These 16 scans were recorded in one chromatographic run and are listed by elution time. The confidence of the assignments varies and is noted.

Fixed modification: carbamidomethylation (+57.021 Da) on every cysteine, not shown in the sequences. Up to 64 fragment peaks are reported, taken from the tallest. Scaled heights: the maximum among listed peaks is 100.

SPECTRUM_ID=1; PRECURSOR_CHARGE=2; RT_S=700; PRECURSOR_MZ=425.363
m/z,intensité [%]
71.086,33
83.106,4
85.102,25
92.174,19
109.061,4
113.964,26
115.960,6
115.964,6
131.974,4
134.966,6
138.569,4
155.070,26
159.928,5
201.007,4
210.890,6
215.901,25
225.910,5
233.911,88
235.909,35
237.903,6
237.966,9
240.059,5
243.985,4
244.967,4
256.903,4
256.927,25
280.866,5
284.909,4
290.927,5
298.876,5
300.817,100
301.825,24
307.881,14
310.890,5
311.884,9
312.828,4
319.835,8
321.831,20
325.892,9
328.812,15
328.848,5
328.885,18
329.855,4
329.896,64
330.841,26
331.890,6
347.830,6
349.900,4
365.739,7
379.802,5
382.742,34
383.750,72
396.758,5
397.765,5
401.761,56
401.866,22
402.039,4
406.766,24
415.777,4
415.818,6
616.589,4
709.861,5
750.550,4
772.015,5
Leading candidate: unassigned
Neutral mass: 848.711 Da

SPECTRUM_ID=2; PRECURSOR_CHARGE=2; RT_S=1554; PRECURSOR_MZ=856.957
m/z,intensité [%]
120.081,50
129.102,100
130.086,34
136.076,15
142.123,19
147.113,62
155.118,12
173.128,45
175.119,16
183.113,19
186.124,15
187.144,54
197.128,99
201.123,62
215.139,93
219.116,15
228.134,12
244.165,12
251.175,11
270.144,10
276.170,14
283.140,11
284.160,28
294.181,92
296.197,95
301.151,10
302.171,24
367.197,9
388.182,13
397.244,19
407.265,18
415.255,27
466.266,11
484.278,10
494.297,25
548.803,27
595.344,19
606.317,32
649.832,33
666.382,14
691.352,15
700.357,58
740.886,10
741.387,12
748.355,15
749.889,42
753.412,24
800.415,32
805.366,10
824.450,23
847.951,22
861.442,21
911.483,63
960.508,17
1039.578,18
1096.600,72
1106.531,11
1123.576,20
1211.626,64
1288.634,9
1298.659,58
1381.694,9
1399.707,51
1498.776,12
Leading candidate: not identified
Neutral mass: 1711.899 Da

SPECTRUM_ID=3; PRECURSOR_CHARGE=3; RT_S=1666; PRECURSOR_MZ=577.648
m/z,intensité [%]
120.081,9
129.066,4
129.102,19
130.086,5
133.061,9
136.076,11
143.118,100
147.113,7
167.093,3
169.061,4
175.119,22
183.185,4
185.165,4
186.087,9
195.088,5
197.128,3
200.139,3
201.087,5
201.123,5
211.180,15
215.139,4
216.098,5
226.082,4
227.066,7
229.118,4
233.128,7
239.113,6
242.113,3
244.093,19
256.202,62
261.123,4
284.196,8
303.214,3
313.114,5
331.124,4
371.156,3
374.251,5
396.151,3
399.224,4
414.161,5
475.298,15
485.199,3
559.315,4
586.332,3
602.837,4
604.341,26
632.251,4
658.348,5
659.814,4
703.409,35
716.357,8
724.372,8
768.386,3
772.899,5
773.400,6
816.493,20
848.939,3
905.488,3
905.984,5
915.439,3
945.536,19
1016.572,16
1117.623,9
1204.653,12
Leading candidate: unassigned
Neutral mass: 1729.922 Da

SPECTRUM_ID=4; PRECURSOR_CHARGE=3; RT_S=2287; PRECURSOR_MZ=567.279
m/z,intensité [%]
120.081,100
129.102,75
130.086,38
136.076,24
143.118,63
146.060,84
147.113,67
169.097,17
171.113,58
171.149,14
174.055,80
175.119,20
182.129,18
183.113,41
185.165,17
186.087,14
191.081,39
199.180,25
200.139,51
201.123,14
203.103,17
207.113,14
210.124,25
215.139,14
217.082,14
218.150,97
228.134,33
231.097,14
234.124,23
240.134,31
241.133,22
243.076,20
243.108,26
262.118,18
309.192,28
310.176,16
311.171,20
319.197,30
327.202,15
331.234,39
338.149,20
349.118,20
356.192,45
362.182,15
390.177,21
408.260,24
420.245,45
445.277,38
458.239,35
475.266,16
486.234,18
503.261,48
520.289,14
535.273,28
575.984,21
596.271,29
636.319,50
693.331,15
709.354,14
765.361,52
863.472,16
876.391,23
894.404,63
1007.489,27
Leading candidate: GIFDYLIDEETWAK (probable, 85%) or something unlisted (unlikely, 15%)
Cleavages seen: 5 of 13 | Neutral mass: 1698.815 Da
Annotation: 120.081 is imm(F) | 129.102 is y1-18 | 130.086 is y1-17 | 136.076 is imm(Y) | 143.118 is a2 | 147.113 is y1 | 171.113 is b2 | 200.139 is y2-18 | 201.123 is y2-17 | 218.150 is y2 | 596.271 is b5 | 709.354 is b6 | 765.361 is y12^2

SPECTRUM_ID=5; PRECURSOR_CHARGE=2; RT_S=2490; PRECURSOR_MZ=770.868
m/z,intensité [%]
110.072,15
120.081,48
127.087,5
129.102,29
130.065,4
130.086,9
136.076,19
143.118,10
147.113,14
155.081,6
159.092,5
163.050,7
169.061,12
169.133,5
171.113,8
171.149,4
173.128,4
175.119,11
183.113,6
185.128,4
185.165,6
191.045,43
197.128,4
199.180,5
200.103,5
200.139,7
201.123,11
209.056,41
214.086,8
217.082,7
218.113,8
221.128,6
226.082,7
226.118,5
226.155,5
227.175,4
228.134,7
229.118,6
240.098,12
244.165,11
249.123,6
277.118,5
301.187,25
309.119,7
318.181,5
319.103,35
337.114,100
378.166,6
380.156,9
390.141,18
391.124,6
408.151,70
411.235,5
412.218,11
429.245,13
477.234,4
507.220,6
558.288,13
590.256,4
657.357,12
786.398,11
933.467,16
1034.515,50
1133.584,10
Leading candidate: unidentified
Neutral mass: 1539.721 Da

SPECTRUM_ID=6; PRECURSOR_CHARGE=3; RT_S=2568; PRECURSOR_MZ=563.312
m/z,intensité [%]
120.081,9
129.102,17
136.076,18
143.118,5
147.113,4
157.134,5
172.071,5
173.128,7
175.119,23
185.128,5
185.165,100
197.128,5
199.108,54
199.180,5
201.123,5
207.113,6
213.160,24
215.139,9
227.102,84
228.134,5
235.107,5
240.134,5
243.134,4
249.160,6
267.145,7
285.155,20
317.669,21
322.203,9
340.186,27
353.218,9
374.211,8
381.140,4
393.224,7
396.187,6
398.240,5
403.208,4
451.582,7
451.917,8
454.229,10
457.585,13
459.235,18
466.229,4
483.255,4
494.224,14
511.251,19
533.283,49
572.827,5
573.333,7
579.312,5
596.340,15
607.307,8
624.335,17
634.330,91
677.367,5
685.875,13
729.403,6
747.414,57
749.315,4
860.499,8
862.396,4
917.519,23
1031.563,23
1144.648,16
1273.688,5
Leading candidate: unassigned
Neutral mass: 1686.914 Da

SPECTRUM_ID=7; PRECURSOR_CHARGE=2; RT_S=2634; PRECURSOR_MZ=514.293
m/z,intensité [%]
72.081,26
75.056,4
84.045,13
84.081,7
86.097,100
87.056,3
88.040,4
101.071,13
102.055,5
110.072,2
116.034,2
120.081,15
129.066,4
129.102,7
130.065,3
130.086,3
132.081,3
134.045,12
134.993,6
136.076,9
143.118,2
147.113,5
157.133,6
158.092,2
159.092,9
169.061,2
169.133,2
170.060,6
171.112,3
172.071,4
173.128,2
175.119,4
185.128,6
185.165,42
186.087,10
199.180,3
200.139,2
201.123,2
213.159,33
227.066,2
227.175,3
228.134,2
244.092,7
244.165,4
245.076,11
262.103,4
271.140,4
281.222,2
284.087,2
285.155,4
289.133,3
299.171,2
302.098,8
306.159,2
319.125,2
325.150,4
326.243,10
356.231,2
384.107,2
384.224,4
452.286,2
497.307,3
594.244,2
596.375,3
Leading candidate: unknown
Neutral mass: 1026.571 Da

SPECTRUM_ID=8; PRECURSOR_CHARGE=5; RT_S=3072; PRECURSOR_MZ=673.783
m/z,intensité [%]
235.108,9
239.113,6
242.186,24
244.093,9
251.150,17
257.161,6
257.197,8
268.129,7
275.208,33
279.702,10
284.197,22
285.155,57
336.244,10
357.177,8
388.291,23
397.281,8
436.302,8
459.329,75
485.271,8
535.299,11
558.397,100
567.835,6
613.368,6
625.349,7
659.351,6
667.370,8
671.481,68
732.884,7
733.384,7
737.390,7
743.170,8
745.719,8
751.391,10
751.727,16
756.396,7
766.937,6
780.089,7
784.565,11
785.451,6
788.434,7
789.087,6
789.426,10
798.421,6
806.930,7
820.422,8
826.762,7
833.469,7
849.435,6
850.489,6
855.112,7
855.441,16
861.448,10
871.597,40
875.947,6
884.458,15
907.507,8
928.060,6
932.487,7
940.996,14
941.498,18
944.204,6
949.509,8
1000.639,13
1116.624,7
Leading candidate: no confident match
Neutral mass: 3363.879 Da

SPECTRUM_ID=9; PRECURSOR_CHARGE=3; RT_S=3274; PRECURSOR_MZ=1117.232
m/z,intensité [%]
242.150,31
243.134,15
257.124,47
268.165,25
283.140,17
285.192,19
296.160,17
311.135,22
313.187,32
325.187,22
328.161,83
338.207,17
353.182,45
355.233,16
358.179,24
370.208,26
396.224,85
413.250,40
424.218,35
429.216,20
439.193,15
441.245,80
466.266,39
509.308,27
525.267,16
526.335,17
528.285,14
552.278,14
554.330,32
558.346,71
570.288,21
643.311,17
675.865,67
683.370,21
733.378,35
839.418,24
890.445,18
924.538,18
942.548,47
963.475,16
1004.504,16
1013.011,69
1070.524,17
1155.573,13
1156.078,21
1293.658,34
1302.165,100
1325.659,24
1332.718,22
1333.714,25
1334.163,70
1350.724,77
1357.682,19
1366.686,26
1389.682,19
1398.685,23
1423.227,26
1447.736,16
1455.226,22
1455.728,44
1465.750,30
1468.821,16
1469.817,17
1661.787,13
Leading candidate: AGAQLLEPIM(ox)AVDVFTPDDHVGDVIGDLNRR (probable, 90%)
Cleavages seen: 13 of 30 | Neutral mass: 3348.674 Da
Annotation: 242.150 is int(QL) | 243.134 is int(LE) | 257.124 is int(GAQ) | 311.135 is b4-17 | 313.187 is int(AQL) | 328.161 is b4 | 355.233 is int(QLL) | 358.179 is int(PIM(ox)) | 370.208 is int(GAQL) | 413.250 is a5 | 424.218 is b5-17 | 429.216 is int(PIM(ox)A) | 441.245 is b5 | 526.335 is a6 | 528.285 is int(PIM(ox)AV) | 554.330 is b6 | 558.346 is y4 | 643.311 is int(PIM(ox)AVD) | 675.865 is y12^2 | 683.370 is b7 | 733.378 is y13^2 | 839.418 is y15^2 | 924.538 is y8-18 | 942.548 is y8 | 963.475 is y17^2 | 1004.504 is y18-17^2 | 1013.011 is y18^2 | 1070.524 is y19^2 | 1155.573 is y21^2 | 1156.078 is y21^2 iso1 | 1302.165 is y24-64^2 | 1332.718 is y12-18 | 1333.714 is y12-18 iso1 | 1334.163 is y24^2 | 1350.724 is y12 | 1366.686 is y25-64^2 | 1389.682 is y25-18^2 | 1398.685 is y25^2 | 1423.227 is y26-64^2 | 1447.736 is y13-18 | 1455.226 is y26^2 | 1455.728 is y26^2 iso1 | 1465.750 is y13

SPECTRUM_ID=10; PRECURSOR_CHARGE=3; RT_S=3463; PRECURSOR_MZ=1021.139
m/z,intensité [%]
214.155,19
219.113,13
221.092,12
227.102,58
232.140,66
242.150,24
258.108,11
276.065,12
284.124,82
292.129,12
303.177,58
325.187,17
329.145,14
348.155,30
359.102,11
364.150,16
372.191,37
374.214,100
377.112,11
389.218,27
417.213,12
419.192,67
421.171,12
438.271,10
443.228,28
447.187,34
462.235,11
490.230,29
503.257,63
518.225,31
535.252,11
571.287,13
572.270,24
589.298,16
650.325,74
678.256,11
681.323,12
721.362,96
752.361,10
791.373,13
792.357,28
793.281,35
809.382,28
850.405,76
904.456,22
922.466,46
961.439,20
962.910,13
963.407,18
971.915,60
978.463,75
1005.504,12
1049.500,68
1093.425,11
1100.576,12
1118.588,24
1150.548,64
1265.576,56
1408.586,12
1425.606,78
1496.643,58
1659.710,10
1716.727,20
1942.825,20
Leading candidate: none found
Neutral mass: 3060.395 Da

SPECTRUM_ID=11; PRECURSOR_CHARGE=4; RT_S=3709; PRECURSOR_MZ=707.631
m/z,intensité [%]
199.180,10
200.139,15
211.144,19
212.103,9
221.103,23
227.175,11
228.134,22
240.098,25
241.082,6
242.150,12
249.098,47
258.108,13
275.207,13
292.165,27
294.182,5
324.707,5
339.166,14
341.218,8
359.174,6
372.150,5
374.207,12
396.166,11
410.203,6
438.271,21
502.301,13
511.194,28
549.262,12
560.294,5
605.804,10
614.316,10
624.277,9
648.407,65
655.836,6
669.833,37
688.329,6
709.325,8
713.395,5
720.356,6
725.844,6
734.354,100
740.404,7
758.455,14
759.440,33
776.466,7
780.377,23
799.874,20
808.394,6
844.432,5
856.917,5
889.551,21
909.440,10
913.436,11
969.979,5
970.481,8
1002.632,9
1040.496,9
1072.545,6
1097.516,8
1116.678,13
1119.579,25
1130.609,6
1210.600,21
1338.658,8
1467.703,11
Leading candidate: (pyro)-QHFDLRPYGLQEMLNLLQPIYKK (confident, 99%)
Cleavages seen: 18 of 22 | Neutral mass: 2826.495 Da
Annotation: 199.180 is int(LL-28) | 200.139 is int(LN-28) | 211.144 is int(PI) | 221.103 is a2 | 227.175 is int(LL) | 228.134 is int(LN) | 240.098 is int(QE-18) | 242.150 is int(LQ) | 249.098 is b2 | 258.108 is int(QE) | 275.207 is y2 | 292.165 is int(YK) | 324.707 is y5^2 | 341.218 is int(LNL) | 359.174 is int(MLN) | 374.207 is int(PIY) | 396.166 is b3 | 438.271 is y3 | 502.301 is int(PIYK) | 511.194 is b4 | 549.262 is b9^2 | 605.804 is b10^2 | 624.277 is b5 | 648.407 is y5 | 669.833 is b11^2 | 688.329 is int(PYGLQE) | 725.844 is b12-17^2 | 734.354 is b12^2 | 759.440 is y6-17 | 776.466 is y6 | 780.377 is b6 | 799.874 is b13^2 | 889.551 is y7 | 913.436 is b15^2 | 969.979 is b16^2 | 970.481 is b16^2 iso1 | 1002.632 is y8 | 1040.496 is b8 | 1097.516 is b9 | 1116.678 is y9 | 1210.600 is b10 | 1338.658 is b11 | 1467.703 is b12

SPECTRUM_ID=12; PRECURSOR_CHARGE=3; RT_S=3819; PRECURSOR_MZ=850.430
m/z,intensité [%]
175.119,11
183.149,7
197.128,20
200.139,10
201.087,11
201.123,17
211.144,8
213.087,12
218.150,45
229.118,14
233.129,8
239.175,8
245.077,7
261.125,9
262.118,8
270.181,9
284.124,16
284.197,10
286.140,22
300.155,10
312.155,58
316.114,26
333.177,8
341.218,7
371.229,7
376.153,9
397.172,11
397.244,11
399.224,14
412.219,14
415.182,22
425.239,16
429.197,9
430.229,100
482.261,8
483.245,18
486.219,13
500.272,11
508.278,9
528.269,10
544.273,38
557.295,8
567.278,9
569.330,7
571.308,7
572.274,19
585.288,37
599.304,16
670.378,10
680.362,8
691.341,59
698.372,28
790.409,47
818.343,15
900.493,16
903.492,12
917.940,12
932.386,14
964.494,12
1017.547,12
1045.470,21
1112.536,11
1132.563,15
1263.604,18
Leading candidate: none found
Neutral mass: 2548.268 Da

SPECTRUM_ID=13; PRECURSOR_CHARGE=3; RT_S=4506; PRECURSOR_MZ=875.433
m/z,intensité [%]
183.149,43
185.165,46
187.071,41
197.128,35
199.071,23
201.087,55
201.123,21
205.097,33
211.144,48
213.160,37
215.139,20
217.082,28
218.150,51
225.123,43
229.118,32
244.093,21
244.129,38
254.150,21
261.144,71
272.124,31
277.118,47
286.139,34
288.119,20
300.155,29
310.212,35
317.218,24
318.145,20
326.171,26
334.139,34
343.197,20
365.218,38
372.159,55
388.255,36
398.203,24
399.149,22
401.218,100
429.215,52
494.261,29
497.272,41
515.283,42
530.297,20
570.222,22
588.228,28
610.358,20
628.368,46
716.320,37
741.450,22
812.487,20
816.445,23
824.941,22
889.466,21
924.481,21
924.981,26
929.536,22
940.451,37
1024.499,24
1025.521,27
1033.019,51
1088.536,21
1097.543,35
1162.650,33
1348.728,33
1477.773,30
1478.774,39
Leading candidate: no reliable match
Neutral mass: 2623.277 Da

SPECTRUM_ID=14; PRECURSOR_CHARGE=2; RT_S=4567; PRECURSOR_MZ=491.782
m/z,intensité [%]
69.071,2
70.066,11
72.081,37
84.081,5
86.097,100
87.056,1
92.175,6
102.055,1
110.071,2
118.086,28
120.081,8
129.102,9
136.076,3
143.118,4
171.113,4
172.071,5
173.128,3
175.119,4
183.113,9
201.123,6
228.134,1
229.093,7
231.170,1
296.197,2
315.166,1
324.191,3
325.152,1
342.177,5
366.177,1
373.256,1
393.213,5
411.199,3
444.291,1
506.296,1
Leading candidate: (pyro)-QVISINGGLV (unlikely, 30%) or something unlisted (likely, 70%)
Neutral mass: 981.549 Da
Annotation: 72.081 is imm(V) | 86.097 is imm(L/I) | 87.056 is imm(N) | 118.086 is y1 | 143.118 is int(GL-28) | 171.113 is int(GL) | 172.071 is int(NG) | 173.128 is int(IS-28) | 183.113 is a2 | 201.123 is int(IS) | 228.134 is int(IN) | 229.093 is int(NGG) | 231.170 is y2 | 296.197 is a3 | 315.166 is int(SIN) | 324.191 is b3 | 342.177 is int(INGG) | 393.213 is b4-18 | 506.296 is b5-18

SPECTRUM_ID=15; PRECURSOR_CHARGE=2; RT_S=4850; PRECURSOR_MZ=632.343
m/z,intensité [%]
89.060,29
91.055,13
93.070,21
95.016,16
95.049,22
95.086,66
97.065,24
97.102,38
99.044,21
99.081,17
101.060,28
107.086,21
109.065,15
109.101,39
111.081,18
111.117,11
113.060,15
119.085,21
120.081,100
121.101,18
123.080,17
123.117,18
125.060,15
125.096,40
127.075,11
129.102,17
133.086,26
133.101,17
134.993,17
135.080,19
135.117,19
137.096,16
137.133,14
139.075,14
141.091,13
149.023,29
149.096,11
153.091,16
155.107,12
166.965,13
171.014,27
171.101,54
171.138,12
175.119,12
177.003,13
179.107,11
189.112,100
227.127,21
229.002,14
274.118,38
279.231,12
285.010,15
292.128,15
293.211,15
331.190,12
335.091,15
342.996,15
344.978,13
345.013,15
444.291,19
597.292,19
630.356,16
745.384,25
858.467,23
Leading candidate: unidentified
Neutral mass: 1262.671 Da
Part of the spectrum fits: GSFLIDADGLVR [z=2] - 175.119 is y1 | 292.128 is b3 | 444.291 is y4 | 630.356 is y6 | 745.384 is y7 | 858.467 is y8

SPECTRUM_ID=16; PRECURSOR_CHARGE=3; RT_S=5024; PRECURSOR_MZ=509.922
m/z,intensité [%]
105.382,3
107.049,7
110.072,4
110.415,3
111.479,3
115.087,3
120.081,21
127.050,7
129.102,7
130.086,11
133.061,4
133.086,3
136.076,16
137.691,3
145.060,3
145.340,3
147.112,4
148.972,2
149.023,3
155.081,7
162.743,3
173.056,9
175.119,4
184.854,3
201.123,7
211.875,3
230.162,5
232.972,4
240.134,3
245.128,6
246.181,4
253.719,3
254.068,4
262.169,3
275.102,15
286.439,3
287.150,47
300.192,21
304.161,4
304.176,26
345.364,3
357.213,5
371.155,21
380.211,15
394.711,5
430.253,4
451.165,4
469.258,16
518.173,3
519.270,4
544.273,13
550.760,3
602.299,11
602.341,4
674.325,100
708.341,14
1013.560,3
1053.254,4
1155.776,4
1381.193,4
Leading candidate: none found
Neutral mass: 1526.744 Da

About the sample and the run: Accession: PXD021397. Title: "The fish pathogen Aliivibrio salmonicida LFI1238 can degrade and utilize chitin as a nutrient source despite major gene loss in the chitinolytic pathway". Taxonomy: Aliivibrio salmonicida LFI1238. Sample conditions: strain: LFI1238; medium: minimal medium with 1% beta-chitin as sole carbon source; time: mid-exponential phase. For digestion, trypsin was used. Instrument used: Q Exactive. Fragmentation used: HCD.